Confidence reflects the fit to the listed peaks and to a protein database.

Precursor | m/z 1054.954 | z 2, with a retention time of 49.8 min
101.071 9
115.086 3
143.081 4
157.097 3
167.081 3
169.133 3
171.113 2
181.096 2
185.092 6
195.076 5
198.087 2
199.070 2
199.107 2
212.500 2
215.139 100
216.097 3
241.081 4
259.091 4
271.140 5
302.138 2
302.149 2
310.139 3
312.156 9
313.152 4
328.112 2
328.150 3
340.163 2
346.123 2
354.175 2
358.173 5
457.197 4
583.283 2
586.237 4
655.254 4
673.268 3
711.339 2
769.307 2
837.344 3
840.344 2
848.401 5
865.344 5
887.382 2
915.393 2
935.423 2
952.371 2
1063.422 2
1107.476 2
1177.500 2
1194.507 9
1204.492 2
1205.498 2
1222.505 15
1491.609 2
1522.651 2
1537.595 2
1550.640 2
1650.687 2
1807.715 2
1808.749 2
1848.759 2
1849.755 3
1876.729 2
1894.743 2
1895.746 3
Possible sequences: unidentified

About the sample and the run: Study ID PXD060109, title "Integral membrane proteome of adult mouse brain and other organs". This sample is of Mus musculus origin. Experimental condition: genotype: wild type; material: heart; extract: integral membrane fraction (carbonate-extracted); time: adult. For digestion, trypsin was used.